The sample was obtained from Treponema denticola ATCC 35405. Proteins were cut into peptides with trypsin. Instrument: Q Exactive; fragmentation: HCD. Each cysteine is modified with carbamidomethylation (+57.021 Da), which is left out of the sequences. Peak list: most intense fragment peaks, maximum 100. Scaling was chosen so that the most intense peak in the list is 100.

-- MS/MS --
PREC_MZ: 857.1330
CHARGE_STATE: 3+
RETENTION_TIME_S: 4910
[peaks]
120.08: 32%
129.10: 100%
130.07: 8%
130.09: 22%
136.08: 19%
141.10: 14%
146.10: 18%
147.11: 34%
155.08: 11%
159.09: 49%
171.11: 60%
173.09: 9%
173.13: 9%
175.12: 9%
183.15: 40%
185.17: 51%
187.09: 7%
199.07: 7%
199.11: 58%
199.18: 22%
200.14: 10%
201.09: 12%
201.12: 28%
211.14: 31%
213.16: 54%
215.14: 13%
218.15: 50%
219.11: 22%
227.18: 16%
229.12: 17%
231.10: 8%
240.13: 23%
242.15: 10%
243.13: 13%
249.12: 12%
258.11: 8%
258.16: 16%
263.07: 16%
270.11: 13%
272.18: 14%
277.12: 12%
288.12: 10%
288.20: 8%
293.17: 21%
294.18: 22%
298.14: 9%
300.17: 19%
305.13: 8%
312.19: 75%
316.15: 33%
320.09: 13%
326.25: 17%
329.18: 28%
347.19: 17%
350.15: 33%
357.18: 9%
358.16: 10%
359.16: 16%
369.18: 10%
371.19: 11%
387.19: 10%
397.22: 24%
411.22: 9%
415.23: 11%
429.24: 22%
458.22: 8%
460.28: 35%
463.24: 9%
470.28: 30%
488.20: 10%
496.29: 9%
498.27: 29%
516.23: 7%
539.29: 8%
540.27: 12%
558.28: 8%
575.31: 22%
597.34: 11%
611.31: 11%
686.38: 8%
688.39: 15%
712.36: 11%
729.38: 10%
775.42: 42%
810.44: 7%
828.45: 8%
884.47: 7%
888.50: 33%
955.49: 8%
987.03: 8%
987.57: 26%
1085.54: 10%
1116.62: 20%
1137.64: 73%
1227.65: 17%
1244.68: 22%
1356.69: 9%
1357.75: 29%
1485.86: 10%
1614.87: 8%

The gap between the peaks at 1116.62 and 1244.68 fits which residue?
For a gap of 128.06, the match is glutamine (Q), with residue mass 128.06.

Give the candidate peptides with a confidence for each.
TPLWVDTAAEKLQEVLSLDLEAK, probability 0.99

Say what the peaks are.
| m/z | ion |
|---|---|
| 147.11 | y1 |
| 218.15 | y2 |
| 347.19 | y3 |
| 460.28 | y4 |
| 575.31 | y5 |
| 688.39 | y6 |
| 775.42 | y7 |
| 888.50 | y8 |
| 987.57 | y9 |
| 1116.62 | y10 |
| 1244.68 | y11 |
| 1357.75 | y12 |
| 1485.86 | y13 |
| 987.03 | y18²⁺ |
| 199.11 | b2 |
| 312.19 | b3 |
| 498.27 | b4 |
| 597.34 | b5 |
| 712.36 | b6 |
| 955.49 | b9 |
| 129.10 | y1-H2O |
| 130.09 | y1-NH3 |
| 200.14 | y2-H2O |
| 201.12 | y2-NH3 |
| 329.18 | y3-H2O |
| 558.28 | y5-NH3 |
| 1227.65 | y11-NH3 |
| 294.18 | b3-H2O |
| 171.11 | a2 |
| 470.28 | a4 |
| 298.14 | VDT-H2O internal |
| 316.15 | VDT internal |
| 357.18 | QEV internal |
| 358.16 | DLE internal |
| 359.16 | DTAA internal |
| 371.19 | LQE internal |
| 397.22 | PLW internal |
| 429.24 | EVLS internal |
| 496.29 | PLWV internal |
| 159.09 | W immonium |

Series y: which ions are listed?
y1, y2, y3, y4, y5, y6, y7, y8, y9, y10, y11, y12, y13 and y18.

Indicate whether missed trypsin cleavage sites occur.
Cleavage did not occur after K11; the total is 1.

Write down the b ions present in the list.
b2, b3, b4, b5, b6 and b9.